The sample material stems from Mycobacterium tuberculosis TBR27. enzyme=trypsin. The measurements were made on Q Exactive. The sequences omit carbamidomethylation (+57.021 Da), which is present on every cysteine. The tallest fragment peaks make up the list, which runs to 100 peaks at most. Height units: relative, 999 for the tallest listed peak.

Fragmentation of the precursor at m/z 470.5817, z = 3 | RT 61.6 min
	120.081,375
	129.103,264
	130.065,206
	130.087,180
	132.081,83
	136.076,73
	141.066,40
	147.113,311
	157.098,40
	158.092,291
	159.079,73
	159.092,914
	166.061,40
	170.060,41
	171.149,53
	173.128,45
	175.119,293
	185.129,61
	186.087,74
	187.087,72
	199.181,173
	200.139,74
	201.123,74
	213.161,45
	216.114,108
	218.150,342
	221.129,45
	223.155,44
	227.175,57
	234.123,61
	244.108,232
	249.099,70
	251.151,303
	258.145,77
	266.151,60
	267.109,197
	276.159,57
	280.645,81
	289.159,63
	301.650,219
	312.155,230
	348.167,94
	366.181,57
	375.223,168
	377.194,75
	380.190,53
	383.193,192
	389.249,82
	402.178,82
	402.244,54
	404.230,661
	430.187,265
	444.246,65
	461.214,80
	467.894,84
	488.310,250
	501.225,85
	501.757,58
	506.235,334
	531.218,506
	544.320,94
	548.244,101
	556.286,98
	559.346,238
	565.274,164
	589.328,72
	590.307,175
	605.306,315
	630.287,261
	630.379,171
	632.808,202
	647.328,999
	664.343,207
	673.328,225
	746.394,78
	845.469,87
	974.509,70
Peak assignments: 147.113 y1, 218.150 y2, 404.230 y3, 590.307 y4, 647.328 y5, 746.394 y6, 845.469 y7, 974.509 y8, 556.286 y9++, 186.087 b2, 565.274 b5, 664.343 b6, 129.103 y1-H2O, 130.087 y1-NH3, 200.139 y2-H2O, 201.123 y2-NH3, 548.244 b5-NH3, 158.092 a2, 348.167 HEV-H2O internal, 366.181 HEV internal, 380.190 LHE internal, 430.187 GWW internal, 501.225 GWWA internal, 159.092 immonium W
Possible sequences:
1. NALHEVVGWWAK	99%
Molecular formula: C67H96N18O16; Calculated monoisotopic mass: 1408.7252 Da; Error: -1.3 ppm; Bonds covered: 10 of 11; From protein: Putative serine esterase Rv1835c (Rv1835c, P9WIQ9); Location: 214-225; Taxon: Mycobacterium tuberculosis; Residues whose order the peaks leave open: N1-A2